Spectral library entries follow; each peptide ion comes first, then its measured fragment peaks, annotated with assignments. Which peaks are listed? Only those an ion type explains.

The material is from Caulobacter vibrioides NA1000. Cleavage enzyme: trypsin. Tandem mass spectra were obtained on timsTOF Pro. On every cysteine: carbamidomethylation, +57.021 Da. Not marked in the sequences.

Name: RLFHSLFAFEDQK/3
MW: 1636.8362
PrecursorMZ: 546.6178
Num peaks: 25
275.17 130 y2
277.66 80 b4++
312.18 252 b5-H2O++
389.27 83 a3
417.26 236 b3
477.77 79 b8-H2O++
519.24 170 y4
540.95 198 precursor-NH3+++
554.32 97 b4
560.32 68 b9++
641.35 999 b5
666.31 200 y5
673.34 85 b11-H2O++
682.34 101 b11++
720.32 70 y6-NH3
726.44 104 a6
736.43 85 b6-H2O
737.35 419 y6
754.44 230 b6
873.51 449 a7
884.42 517 y7
901.50 342 b7
944.55 139 a8
972.54 245 b8
1637.84 803 precursor
Certainty: very strong

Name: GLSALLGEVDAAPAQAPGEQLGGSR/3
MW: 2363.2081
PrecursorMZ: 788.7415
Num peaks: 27
240.14 25 b3-H2O
297.15 28 internal PAQ
311.17 94 b4-H2O
329.18 90 b4
368.19 171 internal APAQ
376.19 63 y4
424.26 25 b5-H2O
442.27 137 b5
486.25 29 y10++
489.27 49 y5
527.36 45 a6
550.28 25 y11++
555.35 133 b6
617.33 35 y6
625.81 71 y13-NH3++
741.41 65 b8
803.40 146 y8
900.45 999 y9
953.48 26 y10-H2O
971.49 65 y10
1026.54 44 b11
1079.57 61 b12-H2O
1097.59 94 b12
1267.64 399 y13
1464.77 43 b16
1922.97 76 y20
2194.09 46 y23
Certainty: very strong

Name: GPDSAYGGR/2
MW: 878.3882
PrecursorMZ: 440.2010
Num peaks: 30
213.09 16 internal PD
232.14 12 y2
252.10 30 b3-H2O
256.09 28 internal DSA-H2O
270.11 129 b3
272.13 47 y3-NH3
274.10 13 internal DSA
282.11 52 internal PDS-H2O
289.16 142 y3
300.12 73 internal PDS
329.14 14 a4
339.14 55 b4-H2O
357.14 63 b4
400.18 13 a5
410.17 40 b5-H2O
428.18 31 b5
431.20 23 precursor-H2O++
431.69 23 precursor-NH3++
434.22 13 y4-H2O
435.20 124 y4-NH3
437.16 14 internal DSAY
452.22 560 y4
506.24 48 y5-NH3
523.26 527 y5
592.29 34 y6-H2O
610.29 999 y6
707.31 244 y7-H2O
725.32 993 y7
804.36 47 y8-H2O
822.38 107 y8
Certainty: very strong